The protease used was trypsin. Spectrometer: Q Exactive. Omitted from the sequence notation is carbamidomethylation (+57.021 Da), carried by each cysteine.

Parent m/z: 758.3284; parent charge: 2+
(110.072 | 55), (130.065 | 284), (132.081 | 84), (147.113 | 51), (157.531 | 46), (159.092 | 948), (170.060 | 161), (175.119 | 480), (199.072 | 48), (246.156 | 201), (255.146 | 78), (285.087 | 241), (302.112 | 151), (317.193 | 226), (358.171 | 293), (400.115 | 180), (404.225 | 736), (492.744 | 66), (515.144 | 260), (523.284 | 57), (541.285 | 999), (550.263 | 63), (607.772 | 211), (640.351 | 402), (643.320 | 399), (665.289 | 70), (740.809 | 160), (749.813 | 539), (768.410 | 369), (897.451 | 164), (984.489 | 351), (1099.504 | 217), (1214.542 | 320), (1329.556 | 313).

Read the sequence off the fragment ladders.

The precursor has m/z 758.3284 and charge 2+, which gives a neutral mass of 1514.642 Da.

Start at 19.018 (water plus a proton) and follow the y series from the C-terminus:
y1 175.119: +156.101 = R
y2 246.156: +71.037 = A
y3 317.193: +71.037 = A
y4 404.225: +87.032 = S
y5 541.285: +137.060 = H
y6 640.351: +99.066 = V
y7 768.410: +128.059 = Q
y8 897.451: +129.041 = E
y9 984.489: +87.038 = S
y10 1099.504: +115.015 = D
y11 1214.542: +115.038 = D
y12 1329.556: +115.014 = D
Between the last y ion and the whole peptide (MH+): 186.09 = W

With a calculated mass of 1514.639 Da, WDDDSEQVHSAAR is the matched peptide.

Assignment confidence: 99%
Fragment assignments: y1 175.12, y2 246.16, y3 317.19, y4 404.23, y5 541.29, y6 640.35, y7 768.41, y8 897.45, y9 984.49, y9++ 492.74, y10 1099.50, y10++ 550.26, y11 1214.54, y11++ 607.77, y12 1329.56, y12++ 665.29, b2 302.11, precursor-NH3++ 749.81, immonium H 110.07, immonium W 159.09